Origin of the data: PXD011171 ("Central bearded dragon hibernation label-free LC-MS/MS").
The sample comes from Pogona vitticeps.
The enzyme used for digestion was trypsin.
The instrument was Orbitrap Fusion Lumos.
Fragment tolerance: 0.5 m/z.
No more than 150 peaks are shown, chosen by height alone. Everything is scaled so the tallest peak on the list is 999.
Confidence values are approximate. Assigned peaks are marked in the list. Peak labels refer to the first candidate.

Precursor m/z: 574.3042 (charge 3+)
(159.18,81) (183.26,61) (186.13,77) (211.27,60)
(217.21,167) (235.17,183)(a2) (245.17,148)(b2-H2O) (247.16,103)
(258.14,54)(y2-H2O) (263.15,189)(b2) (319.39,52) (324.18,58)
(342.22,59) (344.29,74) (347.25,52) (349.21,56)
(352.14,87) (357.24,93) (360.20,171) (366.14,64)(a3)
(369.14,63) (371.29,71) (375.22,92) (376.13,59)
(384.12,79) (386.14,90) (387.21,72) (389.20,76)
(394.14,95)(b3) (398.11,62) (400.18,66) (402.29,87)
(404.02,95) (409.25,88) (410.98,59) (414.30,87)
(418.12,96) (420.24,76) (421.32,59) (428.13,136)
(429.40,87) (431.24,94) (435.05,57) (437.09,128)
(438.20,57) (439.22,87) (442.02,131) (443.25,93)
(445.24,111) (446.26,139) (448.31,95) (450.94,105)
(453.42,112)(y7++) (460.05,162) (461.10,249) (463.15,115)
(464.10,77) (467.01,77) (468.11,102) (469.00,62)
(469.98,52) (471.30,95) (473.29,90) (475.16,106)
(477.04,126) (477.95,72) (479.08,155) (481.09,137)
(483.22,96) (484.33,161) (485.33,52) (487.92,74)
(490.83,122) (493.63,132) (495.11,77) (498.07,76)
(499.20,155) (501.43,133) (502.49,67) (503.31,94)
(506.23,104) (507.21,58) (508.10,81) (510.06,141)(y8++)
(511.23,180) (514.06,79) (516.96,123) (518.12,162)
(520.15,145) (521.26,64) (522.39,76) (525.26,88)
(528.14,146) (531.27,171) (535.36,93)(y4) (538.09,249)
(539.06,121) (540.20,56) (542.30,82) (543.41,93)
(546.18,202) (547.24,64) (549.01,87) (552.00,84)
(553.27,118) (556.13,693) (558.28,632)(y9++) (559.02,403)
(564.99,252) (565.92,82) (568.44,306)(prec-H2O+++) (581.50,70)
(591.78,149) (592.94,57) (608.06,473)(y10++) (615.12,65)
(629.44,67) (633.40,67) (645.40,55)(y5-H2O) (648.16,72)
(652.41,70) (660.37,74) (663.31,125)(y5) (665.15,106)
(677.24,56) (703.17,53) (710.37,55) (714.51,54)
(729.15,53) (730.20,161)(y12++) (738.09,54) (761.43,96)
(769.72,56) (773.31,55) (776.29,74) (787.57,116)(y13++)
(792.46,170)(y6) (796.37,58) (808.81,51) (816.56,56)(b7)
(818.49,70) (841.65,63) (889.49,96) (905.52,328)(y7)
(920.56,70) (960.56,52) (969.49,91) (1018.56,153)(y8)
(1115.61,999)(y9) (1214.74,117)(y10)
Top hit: FDMIVPILEKMQEK
Match confidence: near certain
Modifications: none; Chemical formula: C78H129N17O22S2; Calculated mass: 1719.8940 Da; Precursor mass error: -1.8 ppm; Explained intensity: 27%; Order taken from the database: M11-K14